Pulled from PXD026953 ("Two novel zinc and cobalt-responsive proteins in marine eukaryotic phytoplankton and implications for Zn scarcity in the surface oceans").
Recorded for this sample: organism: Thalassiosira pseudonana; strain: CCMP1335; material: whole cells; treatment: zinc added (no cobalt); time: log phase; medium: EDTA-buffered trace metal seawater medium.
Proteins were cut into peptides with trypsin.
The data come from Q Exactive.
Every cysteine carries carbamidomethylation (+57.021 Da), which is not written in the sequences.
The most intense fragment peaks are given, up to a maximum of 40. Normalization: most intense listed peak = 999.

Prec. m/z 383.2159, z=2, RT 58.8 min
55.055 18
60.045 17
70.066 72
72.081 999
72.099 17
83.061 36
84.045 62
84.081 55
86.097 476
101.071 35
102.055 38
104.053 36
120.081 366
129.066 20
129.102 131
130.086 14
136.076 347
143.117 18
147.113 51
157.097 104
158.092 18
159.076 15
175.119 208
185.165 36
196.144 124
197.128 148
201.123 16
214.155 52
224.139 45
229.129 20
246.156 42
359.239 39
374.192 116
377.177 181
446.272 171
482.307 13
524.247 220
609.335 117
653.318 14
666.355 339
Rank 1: VGYSLAR 0.99
PTMs: none
Formula: C34H56N10O10
Theoretical neutral mass: 764.4181 Da
Precursor mass error: -1.1 ppm
Cleavages seen: 6 of 6
Protein match: Ca2+-dependent membrane-binding protein annexin (THAPSDRAFT_268316, B8BV10)
Peak annotations:
60.045 Imm-S
72.081 Imm-V
86.097 Imm-L/I
129.102 a2
136.076 Imm-Y
157.097 b2
158.092 y1-NH3
175.119 y1
201.123 internal SL
229.129 y2-NH3
246.156 y2
359.239 y3
446.272 y4
609.335 y5
666.355 y6